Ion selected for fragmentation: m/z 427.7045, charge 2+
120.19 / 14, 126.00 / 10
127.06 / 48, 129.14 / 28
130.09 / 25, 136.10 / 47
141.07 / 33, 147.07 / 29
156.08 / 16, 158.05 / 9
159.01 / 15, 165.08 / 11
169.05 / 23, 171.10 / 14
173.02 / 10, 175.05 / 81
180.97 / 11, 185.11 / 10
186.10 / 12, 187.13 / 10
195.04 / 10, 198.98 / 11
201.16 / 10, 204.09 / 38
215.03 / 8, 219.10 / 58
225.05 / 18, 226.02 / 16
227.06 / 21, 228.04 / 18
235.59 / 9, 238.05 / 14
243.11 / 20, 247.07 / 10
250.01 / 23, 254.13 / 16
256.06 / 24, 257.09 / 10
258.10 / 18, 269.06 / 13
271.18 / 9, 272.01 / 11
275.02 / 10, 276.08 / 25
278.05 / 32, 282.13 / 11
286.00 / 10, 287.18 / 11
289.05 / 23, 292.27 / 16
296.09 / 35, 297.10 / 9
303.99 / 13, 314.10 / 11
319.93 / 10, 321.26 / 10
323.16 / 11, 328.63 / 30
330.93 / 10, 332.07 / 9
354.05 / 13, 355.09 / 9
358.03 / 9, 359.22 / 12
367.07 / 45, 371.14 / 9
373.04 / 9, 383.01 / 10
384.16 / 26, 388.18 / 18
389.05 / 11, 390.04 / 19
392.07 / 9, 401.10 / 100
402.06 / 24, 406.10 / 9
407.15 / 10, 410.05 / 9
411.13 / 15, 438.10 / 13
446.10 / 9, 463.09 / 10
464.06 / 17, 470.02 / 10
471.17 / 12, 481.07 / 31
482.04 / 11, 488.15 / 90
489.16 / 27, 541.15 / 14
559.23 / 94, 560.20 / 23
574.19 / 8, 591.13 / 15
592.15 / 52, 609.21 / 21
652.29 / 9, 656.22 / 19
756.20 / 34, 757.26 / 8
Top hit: [-17.0265]-QSPASPER (firm)
Chemical formula: C35H55N11O14
Calculated mass: 853.3930 Da
Taxon: Mus musculus
Precursor neutral mass: 853.394 Da
Stretches of unproven order: Q1-S2, P6-E7
Fragment ions: y1-NH3 (158.05), a2 (171.10), y1 (175.05), b2-H2O (180.97), b2 (198.98), b3-H2O (278.05), b3 (296.09), y6 2+ (328.63), b4 (367.07), y3-NH3 (384.16), y3 (401.10), y3 isotope (402.06), y4 (488.15), y4 isotope (489.16), y5 (559.23), y5 isotope (560.20), y6 (656.22)

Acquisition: organism=Mus musculus. The measurements were made on Orbitrap Fusion Lumos. Fragment tolerance: 0.5 m/z.